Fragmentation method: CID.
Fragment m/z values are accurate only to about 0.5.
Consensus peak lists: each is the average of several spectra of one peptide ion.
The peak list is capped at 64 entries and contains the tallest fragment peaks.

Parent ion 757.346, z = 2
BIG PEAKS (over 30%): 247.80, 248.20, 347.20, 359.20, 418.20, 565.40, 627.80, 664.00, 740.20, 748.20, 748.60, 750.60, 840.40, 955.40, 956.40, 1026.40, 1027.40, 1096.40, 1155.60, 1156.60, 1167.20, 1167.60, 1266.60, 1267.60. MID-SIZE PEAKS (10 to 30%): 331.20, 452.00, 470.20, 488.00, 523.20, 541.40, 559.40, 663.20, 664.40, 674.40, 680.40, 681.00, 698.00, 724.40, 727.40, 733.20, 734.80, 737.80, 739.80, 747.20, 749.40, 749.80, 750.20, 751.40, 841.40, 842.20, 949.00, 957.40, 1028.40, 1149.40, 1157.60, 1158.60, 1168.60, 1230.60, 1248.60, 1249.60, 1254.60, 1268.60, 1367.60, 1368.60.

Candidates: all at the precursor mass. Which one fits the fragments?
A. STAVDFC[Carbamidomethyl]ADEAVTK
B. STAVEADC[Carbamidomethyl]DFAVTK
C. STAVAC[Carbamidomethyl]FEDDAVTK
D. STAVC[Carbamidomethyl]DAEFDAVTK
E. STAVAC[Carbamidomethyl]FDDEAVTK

STAVEADC[Carbamidomethyl]DFAVTK, choice B. Count of matched b and y ions: 13 for A, 21 for B, 13 for C, 13 for D and 13 for E.

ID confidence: confident, 99%
Ions assigned: 248.20 -> y2; 331.20 -> a4; 347.20 -> y3; 359.20 -> b4; 418.20 -> y4; 470.20 -> b5-H2O; 488.00 -> b5; 541.40 -> b6-H2O; 559.40 -> b6; 565.40 -> y5; 627.80 -> y11^2; 663.20 -> y12^2 or y6-NH3; 674.40 -> b7; 680.40 -> y6; 748.20 -> p-H2O^2; 840.40 -> y7; 841.40 -> y7 M+1; 955.40 -> y8; 956.40 -> y8 M+1; 1026.40 -> y9; 1027.40 -> y9 M+1; 1096.40 -> b10; 1149.40 -> b11-H2O; 1155.60 -> y10; 1156.60 -> y10 M+1; 1167.60 -> b11; 1168.60 -> b11 M+1; 1248.60 -> b12-H2O; 1249.60 -> b12-H2O M+1; 1254.60 -> y11; 1266.60 -> b12; 1267.60 -> b12 M+1; 1367.60 -> b13; 1368.60 -> b13 M+1